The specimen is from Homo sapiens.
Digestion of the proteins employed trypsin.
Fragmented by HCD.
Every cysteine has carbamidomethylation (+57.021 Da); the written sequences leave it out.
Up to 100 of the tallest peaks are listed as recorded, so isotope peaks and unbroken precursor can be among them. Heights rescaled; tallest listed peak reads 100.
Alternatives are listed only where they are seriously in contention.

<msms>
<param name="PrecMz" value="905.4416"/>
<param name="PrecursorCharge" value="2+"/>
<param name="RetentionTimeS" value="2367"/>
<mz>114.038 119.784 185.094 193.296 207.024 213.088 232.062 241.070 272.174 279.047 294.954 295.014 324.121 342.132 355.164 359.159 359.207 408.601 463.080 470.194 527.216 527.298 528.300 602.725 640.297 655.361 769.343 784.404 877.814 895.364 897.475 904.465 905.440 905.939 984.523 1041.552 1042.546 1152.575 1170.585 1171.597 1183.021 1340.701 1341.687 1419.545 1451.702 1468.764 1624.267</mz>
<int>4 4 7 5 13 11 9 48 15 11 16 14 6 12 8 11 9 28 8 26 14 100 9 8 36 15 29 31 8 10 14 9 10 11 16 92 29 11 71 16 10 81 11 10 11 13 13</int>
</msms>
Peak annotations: y2 = 272.174, y3 = 359.207, y5 = 527.298, y6 = 655.361, y7 = 784.404, y8 = 897.475, y9 = 984.523, y10 = 1041.552, y11 = 1170.585, y13 = 1340.701, y14 = 1468.764, b2 = 213.088, b3 = 342.132, b4 = 470.194, b5 = 527.216, b6 = 640.297, b7 = 769.343, y11-H2O = 1152.575, y14-NH3 = 1451.702, b3-H2O = 324.121, a2 = 185.094, precursor^2 = 905.440, internal PEQ = 355.164, y5 iso1 = 528.300, precursor^2 iso1 = 905.939, y11 iso1 = 1171.597
Putative IDs:
1. DPEQGLEGSLEQPASPR (99%)
Molecular formula: C75H120N22O30
Precursor mass error: +8.0 ppm
Matched intensity: 71%